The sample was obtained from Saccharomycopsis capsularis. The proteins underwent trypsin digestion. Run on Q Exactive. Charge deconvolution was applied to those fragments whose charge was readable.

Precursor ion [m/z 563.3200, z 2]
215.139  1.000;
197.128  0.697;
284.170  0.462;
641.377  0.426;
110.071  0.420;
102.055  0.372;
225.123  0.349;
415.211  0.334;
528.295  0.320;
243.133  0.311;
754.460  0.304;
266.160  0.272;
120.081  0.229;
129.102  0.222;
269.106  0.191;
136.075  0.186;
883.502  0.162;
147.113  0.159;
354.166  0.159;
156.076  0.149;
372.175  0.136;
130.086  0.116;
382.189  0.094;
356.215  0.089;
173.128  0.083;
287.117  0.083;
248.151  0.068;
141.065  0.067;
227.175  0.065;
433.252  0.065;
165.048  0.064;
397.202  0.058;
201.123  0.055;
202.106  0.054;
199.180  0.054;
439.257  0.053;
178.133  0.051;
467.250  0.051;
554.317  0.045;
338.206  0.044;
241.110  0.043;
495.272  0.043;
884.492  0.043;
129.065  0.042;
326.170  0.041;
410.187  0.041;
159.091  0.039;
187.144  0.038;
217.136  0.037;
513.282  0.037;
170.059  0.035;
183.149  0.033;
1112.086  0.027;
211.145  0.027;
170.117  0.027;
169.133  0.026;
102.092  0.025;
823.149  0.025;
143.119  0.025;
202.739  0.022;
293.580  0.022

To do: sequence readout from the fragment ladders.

A precursor at m/z 563.3200 with charge 2+ means a neutral mass of 1124.625 Da.

Here is the y series, read from the C-terminus and starting from water plus a proton (19.018):
y1 147.113: +128.095 = K
y2 284.170: +137.057 = H
y3 415.211: +131.041 = M
y4 528.295: +113.084 = L/I
y5 641.377: +113.082 = L/I
y6 754.460: +113.083 = L/I
y7 883.502: +129.042 = E
Mass difference, last y ion to MH+: 242.13 = a gap consistent with E + L/I, or K + N

We read the b series from the N-terminus, starting from a proton (1.007):
b2 243.133: +242.126 = a gap consistent with E + L/I, or K + N
b3 372.175: +129.042 = E

Combined: {242.126}ELLLMHK. These steps give only the mass of each gap. L is written for L/I.

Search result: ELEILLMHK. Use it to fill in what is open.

242.126 = EL (calculated 242.127)
Its calculated mass is 1124.626 Da, and the precursor gives 1124.625.

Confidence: near certain
Peak identities: a1 (102.06), imm. H (110.07), y1-H2O (129.10), y1-NH3 (130.09), y1 (147.11), internal IL-CO (199.18), a2 (215.14), b2-H2O (225.12), internal IL (227.18), internal MH-CO (241.11), b2 (243.13), y2-H2O (266.16), internal MH (269.11), y2 (284.17), internal LEI-H2O (338.21), b3-H2O (354.17), internal LEI (356.22), b3 (372.18), internal LMH (382.19), y3-H2O (397.20), y3 (415.21), y7-H2O++ (433.25), b4-H2O (467.25), internal LLMH (495.27), y4 (528.30), precursor-H2O++ (554.32), y5 (641.38), y6 (754.46), y7 (883.50)